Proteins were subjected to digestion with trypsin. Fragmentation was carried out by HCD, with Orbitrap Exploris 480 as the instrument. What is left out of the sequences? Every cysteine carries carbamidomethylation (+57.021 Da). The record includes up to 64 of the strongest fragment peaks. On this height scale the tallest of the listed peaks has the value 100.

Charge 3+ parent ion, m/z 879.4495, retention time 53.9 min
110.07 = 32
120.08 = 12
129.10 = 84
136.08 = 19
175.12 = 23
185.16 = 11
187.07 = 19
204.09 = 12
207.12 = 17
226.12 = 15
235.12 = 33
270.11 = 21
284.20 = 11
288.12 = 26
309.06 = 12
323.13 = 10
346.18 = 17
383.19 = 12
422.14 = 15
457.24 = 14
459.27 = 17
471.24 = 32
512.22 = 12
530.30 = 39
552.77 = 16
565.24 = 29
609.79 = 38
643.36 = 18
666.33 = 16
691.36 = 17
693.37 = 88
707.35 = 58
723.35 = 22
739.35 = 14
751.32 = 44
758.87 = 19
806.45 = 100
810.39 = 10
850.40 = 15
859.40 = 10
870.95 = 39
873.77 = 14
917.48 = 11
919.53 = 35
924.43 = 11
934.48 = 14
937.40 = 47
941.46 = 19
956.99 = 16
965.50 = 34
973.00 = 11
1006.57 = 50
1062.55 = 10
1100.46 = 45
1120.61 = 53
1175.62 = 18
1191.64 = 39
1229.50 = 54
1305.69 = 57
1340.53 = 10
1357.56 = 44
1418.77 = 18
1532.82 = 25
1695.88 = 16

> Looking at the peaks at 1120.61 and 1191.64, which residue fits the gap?
A difference of 71.03 is observed; it matches alanine (A), residue mass 71.04.

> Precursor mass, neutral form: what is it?
(m/z − 1.00728) × 3 = 2635.327 Da.

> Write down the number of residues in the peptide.
Residues: 23.

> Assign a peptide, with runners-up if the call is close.
#1 KNAM[Oxidation]FVPHYNLNANSIIYALNGR, almost certain, 99%

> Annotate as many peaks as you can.
immonium H = 110.07; immonium F = 120.08; immonium Y = 136.08; y1 = 175.12; internal PH-CO = 207.12; b2-NH3 = 226.12; internal PH = 235.12; y3 = 346.18; y4 = 459.27; b8++ = 471.24; internal PHYN = 512.22; y5 = 530.30; b9++ = 552.77; b10++ = 609.79; b6-CH4SO = 643.36; b11++ = 666.33; y6 = 693.37; b6 = 707.35; b12++ = 723.35; internal PHYNLN = 739.35; b13++ = 758.87; y7 = 806.45; b15-H2O++ = 850.40; precursor-NH3+++ = 873.77; y8 = 919.53; b8-NH3 = 924.43; b8 = 941.46; y17-NH3++ = 956.99; y17++ = 965.50; y9 = 1006.57; y10 = 1120.61; y11 = 1191.64; y12 = 1305.69; y13 = 1418.77; y14 = 1532.82; y15 = 1695.88